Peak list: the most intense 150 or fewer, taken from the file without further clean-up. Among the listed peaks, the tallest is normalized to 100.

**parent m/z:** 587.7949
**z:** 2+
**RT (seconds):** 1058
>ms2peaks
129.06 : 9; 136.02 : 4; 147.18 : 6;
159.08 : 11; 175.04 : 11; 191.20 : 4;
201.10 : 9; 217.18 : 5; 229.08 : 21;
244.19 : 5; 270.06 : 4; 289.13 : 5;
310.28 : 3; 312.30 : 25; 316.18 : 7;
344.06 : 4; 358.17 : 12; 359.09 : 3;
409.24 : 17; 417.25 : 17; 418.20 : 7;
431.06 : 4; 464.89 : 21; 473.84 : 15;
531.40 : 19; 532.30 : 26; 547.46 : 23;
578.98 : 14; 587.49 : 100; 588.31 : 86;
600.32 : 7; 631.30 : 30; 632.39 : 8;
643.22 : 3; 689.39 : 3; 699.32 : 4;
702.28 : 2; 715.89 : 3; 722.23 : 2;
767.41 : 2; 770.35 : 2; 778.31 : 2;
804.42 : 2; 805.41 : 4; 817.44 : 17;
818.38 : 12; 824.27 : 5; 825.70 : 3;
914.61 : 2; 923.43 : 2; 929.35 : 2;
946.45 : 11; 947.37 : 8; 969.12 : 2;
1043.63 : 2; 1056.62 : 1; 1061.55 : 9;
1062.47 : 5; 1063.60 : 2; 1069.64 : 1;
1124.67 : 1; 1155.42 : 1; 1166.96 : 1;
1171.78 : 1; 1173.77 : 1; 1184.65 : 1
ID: LDEWVDKNR (99%)
Modified residues: none; Elemental formula: C51H79N15O17; Intensity explained: 43%; Backbone bonds with an ion: 8 of 8; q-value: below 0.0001; Species: Homo sapiens
What each peak is: y5 = 631.30, y4 = 532.30, b2 = 229.08, y8^2 = 531.40, y6 = 817.44, y6^2 = 409.24, y3 = 417.25, y7^2 = 473.84, p-H2O^2 = 578.98, b3 = 358.17, W immonium = 159.08, y7 = 946.45, y1 = 175.04, y8 = 1061.55, a2 = 201.10, y5 isotope = 632.39, y7 isotope = 947.37, y5^2 = 316.18, y2 = 289.13, y8 isotope = 1062.47, b3 isotope = 359.09, b5 = 643.22, y7-NH3 = 929.35, y8-H2O = 1043.63

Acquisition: Source organism: Homo sapiens. Sample details: strain: HEK; material: cell lysate; extract: GFP-Trap immunoprecipitation, on-bead trypsin/LysC digest; time: 2 days after transfection. Enzyme used for proteolysis: trypsin. Peptides were fragmented with HCD and the spectra were recorded on Orbitrap Fusion. Fragment tolerance: 0.5 m/z.